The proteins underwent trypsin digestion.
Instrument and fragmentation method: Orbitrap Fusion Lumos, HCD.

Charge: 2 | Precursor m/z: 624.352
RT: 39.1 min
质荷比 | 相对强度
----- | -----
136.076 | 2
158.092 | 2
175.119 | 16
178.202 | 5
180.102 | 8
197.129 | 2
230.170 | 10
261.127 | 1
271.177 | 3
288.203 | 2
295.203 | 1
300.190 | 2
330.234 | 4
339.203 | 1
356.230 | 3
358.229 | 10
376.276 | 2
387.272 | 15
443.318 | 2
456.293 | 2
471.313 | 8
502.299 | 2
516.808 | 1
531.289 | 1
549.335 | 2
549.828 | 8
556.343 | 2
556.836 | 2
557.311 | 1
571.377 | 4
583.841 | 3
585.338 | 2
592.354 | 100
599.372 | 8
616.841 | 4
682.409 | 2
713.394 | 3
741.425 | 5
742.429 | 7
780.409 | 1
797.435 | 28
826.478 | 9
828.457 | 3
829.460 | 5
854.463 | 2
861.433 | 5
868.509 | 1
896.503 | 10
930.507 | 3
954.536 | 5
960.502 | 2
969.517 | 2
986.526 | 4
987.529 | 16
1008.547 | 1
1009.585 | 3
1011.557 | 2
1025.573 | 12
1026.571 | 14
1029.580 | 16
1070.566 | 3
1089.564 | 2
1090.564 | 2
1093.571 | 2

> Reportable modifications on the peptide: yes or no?
Yes. Modification(s): a TMT 6/10/11-plex tag on the N-terminus and oxidation on M4.

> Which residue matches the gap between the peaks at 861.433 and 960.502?
The observed gap, 99.069, agrees with the residue mass of valine (V), 99.068.

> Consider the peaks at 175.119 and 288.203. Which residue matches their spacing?
The gap amounts to 113.084; the matching residue is leucine or isoleucine (L/I) at residue mass 113.084.

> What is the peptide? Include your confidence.
1. (tmt)-QLQM(ox)DVIR - 99%

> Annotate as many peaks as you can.
175.12 (y1) | 288.20 (y2) | 387.27 (y3) | 502.30 (y4) | 358.23 (b1) | 471.31 (b2) | 599.37 (b3) | 861.43 (b5) | 960.50 (b6) | 158.09 (y1-NH3) | 271.18 (y2-NH3) | 585.34 (y5-CH4SO) | 713.39 (y6-CH4SO) | 826.48 (y7-CH4SO) | 682.41 (b4-CH4SO) | 797.44 (b5-CH4SO) | 896.50 (b6-CH4SO) | 1009.59 (b7-CH4SO) | 330.23 (a1) | 443.32 (a2) | 571.38 (a3) | 592.35 (precursor-CH4SO²⁺) | 230.17 (cleaved tag)

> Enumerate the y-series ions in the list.
y1, y2, y3 and y4.

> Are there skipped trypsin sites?
No missed cleavages.

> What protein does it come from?
Twinfilin-1 (Twf1, Q91YR1), residues 286 to 293.